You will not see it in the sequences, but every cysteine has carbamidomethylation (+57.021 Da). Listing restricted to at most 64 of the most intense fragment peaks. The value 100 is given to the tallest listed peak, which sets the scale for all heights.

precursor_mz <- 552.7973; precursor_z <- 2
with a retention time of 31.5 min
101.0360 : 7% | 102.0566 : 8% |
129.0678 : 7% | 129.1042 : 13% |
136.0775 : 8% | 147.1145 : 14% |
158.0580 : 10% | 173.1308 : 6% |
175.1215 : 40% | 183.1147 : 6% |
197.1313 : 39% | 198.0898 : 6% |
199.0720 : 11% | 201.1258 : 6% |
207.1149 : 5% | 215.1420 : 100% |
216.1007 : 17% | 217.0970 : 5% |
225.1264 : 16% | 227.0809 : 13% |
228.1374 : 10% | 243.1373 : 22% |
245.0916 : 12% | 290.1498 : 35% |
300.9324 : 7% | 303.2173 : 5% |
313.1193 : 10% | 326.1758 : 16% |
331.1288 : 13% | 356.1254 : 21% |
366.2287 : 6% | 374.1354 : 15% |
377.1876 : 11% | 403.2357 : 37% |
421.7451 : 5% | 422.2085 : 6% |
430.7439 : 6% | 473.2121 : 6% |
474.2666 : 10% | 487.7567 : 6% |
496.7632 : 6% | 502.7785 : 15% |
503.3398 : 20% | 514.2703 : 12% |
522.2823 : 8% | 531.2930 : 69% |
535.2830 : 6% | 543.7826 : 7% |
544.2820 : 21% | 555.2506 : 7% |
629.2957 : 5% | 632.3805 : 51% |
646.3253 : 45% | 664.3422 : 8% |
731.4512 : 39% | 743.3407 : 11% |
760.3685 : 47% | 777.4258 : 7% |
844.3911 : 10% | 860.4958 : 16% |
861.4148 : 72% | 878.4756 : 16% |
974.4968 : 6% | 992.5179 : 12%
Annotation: 147.1145 y1, 303.2173 y2, 503.3398 y4, 632.3805 y5, 731.4512 y6, 366.2287 y6(2+), 860.4958 y7, 474.2666 y8(2+), 502.7785 y9(2+), 101.0360 b1, 158.0580 b2, 245.0916 b3, 374.1354 b4, 129.1042 y1-18, 421.7451 y7-18(2+), 227.0809 b3-18, 356.1254 b4-18, 217.0970 a3, 543.7826 parent-18(2+), 544.2820 parent-17(2+), 102.0566 immonium E
Best candidate: (carb)-GGSEVESLRK
Probability correct: 80%
Measured neutral mass: 1103.580 Da

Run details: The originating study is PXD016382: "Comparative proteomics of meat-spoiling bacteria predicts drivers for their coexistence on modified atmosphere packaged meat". The sample: material: bacterial cells; medium: meat simulation medium; time: exponential growth phase. Proteins were proteolysed with trypsin. Fragmentation was carried out by HCD, with Q Exactive HF-X as the instrument.